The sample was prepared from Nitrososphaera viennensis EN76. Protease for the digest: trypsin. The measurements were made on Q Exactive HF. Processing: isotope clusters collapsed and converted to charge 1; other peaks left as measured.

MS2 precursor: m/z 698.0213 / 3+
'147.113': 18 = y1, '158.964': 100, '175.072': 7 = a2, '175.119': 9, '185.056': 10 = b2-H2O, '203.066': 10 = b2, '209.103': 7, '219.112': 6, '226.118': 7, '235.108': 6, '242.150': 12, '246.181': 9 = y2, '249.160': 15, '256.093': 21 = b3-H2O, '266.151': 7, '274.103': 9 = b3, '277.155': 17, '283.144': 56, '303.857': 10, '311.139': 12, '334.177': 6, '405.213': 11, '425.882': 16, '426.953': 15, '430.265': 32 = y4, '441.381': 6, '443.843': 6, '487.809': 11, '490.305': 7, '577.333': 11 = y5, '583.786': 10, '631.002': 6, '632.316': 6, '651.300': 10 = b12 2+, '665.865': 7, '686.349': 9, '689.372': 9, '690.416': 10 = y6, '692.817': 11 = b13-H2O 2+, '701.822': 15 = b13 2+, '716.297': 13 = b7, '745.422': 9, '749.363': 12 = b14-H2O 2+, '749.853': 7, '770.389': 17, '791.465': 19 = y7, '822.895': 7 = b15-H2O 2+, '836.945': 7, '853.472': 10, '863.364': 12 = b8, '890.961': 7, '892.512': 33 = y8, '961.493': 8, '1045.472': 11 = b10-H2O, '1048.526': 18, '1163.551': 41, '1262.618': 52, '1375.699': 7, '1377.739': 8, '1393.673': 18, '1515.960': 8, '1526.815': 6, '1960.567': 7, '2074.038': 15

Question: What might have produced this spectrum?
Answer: {"DSAFSHAFISHTTIFPSVK": "99%"}

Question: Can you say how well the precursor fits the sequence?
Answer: m/z (calc) = 698.0215; error = -0.2 ppm.

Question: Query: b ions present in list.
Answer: b2, b3, b7, b8, b12 and b13.

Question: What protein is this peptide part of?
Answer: Putative iron/lead transporter (NVIE_013460, A0A060HJ83), residues 61 to 79.